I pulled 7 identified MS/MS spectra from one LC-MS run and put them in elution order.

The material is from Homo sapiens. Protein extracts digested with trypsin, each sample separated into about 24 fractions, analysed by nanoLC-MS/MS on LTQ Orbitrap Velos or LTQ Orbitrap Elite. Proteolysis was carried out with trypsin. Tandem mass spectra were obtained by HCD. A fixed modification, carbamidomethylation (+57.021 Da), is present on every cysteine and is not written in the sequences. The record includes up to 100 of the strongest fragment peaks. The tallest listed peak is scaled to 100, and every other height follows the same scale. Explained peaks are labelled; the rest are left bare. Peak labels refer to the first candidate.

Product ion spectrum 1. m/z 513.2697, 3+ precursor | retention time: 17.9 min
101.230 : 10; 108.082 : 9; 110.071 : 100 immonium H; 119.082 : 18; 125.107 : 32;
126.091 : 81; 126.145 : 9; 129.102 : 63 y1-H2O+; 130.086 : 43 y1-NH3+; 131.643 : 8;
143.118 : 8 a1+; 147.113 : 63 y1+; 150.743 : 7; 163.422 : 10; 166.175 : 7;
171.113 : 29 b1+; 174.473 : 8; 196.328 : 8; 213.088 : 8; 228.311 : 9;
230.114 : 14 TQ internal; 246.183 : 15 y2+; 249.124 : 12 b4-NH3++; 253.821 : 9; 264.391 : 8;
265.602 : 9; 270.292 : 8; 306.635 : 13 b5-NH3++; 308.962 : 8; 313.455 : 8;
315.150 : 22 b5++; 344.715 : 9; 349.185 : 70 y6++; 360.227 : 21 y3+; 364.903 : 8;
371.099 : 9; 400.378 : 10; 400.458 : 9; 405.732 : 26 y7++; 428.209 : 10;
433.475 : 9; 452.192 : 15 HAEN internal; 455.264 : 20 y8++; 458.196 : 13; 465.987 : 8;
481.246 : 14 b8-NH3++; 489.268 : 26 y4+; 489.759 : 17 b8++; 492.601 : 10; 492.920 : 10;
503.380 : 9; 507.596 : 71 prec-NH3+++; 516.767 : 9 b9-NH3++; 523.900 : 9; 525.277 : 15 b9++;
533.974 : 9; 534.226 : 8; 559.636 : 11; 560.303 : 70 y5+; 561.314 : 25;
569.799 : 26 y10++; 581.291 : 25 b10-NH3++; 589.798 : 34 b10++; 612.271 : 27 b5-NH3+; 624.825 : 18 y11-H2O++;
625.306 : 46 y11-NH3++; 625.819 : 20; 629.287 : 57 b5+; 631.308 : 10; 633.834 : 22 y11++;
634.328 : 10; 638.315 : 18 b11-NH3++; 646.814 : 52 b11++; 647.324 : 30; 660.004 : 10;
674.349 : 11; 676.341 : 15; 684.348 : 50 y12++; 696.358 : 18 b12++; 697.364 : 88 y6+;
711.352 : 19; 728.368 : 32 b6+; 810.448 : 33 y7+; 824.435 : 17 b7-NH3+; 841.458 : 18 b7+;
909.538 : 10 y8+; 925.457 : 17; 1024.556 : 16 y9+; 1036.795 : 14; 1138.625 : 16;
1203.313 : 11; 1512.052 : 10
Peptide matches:
  [Acetyl]-KTQNDVLHAENVK (prob. 99%)

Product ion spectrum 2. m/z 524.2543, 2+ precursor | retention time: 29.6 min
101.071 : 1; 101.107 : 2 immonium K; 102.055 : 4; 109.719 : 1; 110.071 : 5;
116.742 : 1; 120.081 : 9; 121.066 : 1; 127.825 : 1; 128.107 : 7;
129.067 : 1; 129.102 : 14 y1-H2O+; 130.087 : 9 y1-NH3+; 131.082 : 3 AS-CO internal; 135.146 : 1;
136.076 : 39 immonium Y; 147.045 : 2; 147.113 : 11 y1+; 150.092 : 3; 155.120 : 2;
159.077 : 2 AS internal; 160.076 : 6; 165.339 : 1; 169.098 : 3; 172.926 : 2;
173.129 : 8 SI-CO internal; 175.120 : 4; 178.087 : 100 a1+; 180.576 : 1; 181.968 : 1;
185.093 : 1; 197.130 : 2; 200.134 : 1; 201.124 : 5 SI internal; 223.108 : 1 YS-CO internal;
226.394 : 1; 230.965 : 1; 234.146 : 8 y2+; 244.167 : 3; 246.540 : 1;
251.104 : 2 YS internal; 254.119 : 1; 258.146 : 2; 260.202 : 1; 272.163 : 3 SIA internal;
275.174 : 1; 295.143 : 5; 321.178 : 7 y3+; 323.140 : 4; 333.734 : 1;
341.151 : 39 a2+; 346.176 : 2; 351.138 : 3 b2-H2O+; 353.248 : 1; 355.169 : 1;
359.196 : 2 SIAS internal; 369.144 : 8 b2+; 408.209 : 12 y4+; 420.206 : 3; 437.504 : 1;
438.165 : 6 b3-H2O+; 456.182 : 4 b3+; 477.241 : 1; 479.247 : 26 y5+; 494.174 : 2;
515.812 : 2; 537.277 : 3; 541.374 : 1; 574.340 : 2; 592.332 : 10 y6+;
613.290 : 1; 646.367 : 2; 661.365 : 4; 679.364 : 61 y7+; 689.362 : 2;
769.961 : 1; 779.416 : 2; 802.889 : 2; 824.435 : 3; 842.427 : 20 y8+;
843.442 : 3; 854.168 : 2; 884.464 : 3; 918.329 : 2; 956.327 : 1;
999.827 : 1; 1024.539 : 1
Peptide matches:
  [Acetyl]-YYSIASSSK (prob. 99%)

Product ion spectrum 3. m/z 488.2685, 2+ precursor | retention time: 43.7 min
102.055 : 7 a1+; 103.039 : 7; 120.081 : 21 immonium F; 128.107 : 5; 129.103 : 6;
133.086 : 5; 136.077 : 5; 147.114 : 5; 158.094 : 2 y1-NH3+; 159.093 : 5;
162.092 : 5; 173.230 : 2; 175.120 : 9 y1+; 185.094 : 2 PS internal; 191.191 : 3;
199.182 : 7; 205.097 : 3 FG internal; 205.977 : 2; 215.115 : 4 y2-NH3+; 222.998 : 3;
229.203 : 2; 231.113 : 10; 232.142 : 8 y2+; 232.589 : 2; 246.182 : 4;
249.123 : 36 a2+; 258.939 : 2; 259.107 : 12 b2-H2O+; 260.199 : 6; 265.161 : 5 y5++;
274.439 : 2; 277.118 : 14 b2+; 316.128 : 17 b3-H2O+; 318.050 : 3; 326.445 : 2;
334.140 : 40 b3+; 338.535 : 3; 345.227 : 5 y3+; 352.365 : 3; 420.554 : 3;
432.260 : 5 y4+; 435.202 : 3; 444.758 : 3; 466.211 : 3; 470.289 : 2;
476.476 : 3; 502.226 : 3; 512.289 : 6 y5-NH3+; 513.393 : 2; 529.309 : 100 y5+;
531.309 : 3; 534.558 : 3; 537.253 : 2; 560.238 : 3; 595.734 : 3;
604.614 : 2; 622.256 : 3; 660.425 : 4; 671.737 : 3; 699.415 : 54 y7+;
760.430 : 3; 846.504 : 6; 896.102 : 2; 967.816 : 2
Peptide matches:
  [Acetyl]-SFGLPSIGR (prob. 99%)

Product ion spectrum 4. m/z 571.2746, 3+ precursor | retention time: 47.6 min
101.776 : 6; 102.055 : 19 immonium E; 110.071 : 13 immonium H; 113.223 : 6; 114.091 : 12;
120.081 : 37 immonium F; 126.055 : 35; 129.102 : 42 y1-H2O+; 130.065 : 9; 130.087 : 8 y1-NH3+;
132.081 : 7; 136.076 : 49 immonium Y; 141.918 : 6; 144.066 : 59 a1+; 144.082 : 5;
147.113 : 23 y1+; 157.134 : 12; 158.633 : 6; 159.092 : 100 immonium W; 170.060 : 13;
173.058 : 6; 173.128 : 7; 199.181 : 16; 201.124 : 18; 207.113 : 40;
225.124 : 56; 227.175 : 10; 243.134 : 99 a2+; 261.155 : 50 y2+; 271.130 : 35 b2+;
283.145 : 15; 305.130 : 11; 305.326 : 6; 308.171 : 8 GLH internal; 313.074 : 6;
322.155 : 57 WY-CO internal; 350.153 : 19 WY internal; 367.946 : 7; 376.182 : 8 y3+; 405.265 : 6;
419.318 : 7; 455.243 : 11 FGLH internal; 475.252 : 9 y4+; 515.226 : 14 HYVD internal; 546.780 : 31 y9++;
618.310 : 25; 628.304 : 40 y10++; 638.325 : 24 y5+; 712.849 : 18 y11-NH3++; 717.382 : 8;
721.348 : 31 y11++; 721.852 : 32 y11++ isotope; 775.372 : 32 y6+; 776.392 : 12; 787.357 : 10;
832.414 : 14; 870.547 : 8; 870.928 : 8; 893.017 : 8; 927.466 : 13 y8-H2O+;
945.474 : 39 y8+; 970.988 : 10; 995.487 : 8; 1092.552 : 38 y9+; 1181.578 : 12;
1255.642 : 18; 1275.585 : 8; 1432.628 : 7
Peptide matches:
  [Acetyl]-EVWYFGLHYVDNK (prob. 99%)

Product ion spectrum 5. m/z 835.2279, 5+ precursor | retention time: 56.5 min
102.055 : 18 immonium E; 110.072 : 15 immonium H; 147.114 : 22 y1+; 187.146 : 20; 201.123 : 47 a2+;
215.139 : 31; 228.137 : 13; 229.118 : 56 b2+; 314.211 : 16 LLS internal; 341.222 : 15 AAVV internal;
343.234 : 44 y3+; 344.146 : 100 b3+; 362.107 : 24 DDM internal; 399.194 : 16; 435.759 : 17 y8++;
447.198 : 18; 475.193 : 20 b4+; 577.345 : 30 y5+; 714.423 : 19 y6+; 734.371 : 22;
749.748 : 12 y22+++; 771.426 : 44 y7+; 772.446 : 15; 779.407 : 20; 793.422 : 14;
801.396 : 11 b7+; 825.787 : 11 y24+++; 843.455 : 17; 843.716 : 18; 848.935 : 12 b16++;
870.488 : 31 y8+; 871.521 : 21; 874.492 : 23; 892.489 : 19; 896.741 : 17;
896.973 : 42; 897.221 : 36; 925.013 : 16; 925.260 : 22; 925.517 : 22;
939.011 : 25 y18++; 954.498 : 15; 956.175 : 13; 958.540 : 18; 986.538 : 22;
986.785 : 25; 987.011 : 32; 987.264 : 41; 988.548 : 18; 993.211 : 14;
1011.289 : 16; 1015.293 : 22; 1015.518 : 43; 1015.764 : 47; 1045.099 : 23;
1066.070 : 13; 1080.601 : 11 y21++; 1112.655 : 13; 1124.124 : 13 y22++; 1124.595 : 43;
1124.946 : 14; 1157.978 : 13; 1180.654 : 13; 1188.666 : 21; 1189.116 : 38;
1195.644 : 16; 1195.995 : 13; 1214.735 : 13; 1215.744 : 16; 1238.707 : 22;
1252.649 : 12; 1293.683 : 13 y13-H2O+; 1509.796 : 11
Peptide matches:
  IDDMLNVSGHLLSTAEVESALVEHEAVAEAAVVGHPHPVK selected as M+1 (prob. 85%)

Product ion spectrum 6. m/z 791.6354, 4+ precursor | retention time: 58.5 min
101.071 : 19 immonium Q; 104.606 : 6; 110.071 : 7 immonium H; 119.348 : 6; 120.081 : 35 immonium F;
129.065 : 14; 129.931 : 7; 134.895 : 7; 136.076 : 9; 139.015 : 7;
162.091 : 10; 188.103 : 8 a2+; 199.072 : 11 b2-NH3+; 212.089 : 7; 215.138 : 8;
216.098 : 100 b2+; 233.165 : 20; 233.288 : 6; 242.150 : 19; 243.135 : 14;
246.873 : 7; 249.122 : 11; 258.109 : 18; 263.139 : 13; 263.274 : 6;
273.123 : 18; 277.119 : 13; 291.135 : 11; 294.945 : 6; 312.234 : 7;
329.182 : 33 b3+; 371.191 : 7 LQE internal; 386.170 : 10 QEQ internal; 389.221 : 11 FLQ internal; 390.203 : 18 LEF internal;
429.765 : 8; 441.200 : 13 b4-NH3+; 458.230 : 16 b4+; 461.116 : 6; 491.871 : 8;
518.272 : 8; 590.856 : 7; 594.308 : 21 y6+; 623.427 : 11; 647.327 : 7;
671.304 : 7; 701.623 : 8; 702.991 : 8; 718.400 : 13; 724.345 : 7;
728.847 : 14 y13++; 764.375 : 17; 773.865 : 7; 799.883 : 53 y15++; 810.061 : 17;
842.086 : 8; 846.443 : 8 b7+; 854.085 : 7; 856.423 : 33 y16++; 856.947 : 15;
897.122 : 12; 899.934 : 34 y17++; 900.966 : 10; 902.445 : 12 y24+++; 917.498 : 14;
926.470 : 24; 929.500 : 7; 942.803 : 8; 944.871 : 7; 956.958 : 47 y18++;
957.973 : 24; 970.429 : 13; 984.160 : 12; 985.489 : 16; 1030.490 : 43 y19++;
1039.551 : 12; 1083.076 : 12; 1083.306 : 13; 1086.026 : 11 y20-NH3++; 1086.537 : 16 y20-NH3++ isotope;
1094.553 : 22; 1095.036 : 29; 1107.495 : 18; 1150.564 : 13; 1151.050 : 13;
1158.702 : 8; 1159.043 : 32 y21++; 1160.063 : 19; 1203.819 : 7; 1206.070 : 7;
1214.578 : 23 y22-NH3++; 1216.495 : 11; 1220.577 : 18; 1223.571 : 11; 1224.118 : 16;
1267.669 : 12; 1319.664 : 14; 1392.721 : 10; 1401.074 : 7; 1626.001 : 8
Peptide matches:
  TNLEFLQEQFNSIAAHVLHCTDSGFGAR selected as M+1 (prob. 90%)

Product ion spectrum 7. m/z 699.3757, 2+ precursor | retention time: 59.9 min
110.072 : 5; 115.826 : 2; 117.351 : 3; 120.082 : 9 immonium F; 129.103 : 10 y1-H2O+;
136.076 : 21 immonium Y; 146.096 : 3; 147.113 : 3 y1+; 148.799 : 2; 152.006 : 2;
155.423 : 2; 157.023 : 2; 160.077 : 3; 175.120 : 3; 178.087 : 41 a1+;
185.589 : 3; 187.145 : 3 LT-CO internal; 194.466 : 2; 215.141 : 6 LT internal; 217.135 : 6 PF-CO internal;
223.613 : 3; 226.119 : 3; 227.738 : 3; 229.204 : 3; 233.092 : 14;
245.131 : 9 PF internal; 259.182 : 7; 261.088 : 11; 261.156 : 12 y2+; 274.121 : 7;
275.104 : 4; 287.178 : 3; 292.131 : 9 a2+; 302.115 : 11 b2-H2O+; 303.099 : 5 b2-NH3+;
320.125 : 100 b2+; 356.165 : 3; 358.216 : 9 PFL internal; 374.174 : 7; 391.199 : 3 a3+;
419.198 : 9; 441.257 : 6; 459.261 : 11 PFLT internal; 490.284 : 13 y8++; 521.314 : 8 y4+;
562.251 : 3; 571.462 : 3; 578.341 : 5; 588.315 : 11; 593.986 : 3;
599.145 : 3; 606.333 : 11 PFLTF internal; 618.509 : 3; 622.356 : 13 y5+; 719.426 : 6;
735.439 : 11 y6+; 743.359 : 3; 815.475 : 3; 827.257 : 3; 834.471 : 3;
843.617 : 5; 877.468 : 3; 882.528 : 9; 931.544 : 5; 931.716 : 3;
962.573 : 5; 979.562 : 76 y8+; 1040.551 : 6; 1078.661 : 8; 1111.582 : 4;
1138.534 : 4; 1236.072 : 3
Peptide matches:
  [Acetyl]-YNVPFLTFINK (prob. 99%)